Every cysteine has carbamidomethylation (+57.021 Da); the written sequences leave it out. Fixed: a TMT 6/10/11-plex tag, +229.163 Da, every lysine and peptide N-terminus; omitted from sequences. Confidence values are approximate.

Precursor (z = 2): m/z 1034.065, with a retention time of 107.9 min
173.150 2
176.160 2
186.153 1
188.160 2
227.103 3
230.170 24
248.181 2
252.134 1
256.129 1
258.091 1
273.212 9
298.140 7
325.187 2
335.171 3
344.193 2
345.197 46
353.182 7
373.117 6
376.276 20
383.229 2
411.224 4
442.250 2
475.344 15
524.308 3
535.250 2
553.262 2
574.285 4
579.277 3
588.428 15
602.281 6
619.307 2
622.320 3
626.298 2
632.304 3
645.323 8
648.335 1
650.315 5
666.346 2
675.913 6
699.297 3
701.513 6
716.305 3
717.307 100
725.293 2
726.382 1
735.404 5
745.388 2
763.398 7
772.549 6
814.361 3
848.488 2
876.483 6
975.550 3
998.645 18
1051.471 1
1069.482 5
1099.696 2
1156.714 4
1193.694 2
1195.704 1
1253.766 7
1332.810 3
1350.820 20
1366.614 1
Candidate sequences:
1. DPCDPPGTPEAIIVK [firm, 99%]
Modifications: only the fixed ones | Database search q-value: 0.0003 | Source protein: Titin (Ttn, A2ASS6) | Location: 25308-25322 | Protein's organism: Mus musculus
What each peak is: 717.307 -> b4; 345.197 -> b1; 230.170 -> tag ion; 1350.820 -> y11; 376.276 -> y1; 998.645 -> y7; 475.344 -> y2; 588.428 -> y3; 298.140 -> int PEA; 353.182 -> int PPGT; 1253.766 -> y10; 602.281 -> b3; 675.913 -> y11^2; 772.549 -> y5; 373.117 -> int PCD; 701.513 -> y4; 1069.482 -> b8; 411.224 -> int PEAI; 574.285 -> a3; 1156.714 -> y9; 227.103 -> int PE; 579.277 -> int PPGTPE; 814.361 -> b5; 1332.810 -> y11-H2O; 524.308 -> int PEAII; 699.297 -> b4-H2O; 442.250 -> b2; 553.262 -> int PGTPEA; 1099.696 -> y8; 1051.471 -> b8-H2O; 252.134 -> int PPG; 256.129 -> int PGT; 258.091 -> int PC; 1366.614 -> b11

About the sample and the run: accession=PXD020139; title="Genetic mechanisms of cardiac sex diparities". Sample: Mus musculus. The sample: material: heart; mixed conditions: sexes and strains or genotypes in one TMT set; fraction: 3. Digested with trypsin. Instrument: Q Exactive HF, HCD.